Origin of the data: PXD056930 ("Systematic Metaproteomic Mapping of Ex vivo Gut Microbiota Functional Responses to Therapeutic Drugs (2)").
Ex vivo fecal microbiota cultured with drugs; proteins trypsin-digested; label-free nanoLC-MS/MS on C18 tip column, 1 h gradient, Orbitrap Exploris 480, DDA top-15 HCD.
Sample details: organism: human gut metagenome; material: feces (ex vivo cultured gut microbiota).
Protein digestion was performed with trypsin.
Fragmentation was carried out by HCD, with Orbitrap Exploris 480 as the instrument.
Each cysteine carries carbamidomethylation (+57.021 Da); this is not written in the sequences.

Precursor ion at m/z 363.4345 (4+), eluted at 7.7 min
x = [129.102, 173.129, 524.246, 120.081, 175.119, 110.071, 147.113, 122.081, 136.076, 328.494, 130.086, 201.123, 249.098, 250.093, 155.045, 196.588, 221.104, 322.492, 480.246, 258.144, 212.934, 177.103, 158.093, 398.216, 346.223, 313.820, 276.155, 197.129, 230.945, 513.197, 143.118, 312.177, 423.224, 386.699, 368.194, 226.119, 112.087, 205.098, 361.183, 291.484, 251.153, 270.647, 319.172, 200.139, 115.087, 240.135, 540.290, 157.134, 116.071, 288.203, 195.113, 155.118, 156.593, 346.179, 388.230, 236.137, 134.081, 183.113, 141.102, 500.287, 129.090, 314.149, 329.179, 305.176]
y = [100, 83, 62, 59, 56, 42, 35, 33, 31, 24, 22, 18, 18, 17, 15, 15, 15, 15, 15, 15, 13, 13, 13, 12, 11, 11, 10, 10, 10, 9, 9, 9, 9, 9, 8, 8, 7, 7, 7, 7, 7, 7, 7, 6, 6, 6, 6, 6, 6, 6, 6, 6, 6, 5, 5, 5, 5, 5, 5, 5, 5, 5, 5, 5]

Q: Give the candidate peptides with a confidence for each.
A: KAEAEKDQAGFEK (99%)

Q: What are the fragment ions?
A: y1 147.113 | y2 276.155 | y3 423.224 | y4 480.246 | b2 200.139 | b3 329.179 | b7++ 386.699 | y1-H2O 129.102 | y1-NH3 130.086 | y2-H2O 258.144 | b2-NH3 183.113 | F immonium 120.081

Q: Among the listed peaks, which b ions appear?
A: b2, b3 and b7.

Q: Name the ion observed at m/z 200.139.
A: The signal at m/z 200.139 is annotated b2: the first 2 residues (KA), charge 1+.

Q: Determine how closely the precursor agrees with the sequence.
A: Compared with the calculated m/z (363.4348), the error amounts to -0.7 ppm.

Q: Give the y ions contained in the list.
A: y1, y2, y3 and y4.